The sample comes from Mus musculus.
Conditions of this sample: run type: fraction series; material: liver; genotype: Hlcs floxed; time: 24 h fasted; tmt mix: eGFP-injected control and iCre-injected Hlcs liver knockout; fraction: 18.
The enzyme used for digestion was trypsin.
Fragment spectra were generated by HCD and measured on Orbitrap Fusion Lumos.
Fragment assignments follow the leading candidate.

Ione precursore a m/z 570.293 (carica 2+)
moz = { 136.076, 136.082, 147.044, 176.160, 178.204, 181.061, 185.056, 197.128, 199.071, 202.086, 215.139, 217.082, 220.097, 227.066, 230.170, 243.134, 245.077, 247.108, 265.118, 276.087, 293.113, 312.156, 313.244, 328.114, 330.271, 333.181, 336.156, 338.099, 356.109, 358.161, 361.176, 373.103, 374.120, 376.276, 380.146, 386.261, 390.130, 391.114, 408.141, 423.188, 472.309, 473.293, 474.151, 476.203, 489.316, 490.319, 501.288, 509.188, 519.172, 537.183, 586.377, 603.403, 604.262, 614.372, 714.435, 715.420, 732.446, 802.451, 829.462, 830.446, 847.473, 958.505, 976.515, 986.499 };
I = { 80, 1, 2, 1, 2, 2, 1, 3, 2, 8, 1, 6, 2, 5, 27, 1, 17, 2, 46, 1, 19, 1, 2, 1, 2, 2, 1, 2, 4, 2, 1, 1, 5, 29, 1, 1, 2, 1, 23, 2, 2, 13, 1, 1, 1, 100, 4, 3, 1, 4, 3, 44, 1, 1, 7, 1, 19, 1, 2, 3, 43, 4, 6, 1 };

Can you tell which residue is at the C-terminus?
Lysine, K.

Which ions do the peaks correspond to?
imm. Y (136.076), internal-EI-CO (215.139), internal-ED-CO (217.082), internal-ED-H2O (227.066), tag ion (230.170), internal-EI (243.134), internal-ED (245.077), a_2 (265.118), b_2 (293.113), internal-EDE-H2O (356.109), internal-DEI (358.161), internal-EDE (374.120), y_1 (376.276), a_3 (380.146), b_3-H2O (390.130), b_3 (408.141), y_2-H2O (472.309), y_2-NH3 (473.293), y_2 (490.319), a_4 (509.188), b_4-H2O (519.172), b_4 (537.183), y_3-NH3 (586.377), y_3 (603.403), y_4-H2O (714.435), y_4-NH3 (715.420), y_4 (732.446), y_5-H2O (829.462), y_5-NH3 (830.446), y_5 (847.473), y_6-H2O (958.505), y_6 (976.515)

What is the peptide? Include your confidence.
YEDEINK[TMT6plex]
Reliability: very high

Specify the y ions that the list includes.
y1, y2, y3, y4, y5 and y6.

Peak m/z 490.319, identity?
m/z 490.319 is labelled y_2, which refers to the last 2 residues (NK), charge 1+.

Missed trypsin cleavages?
Missed sites: 0.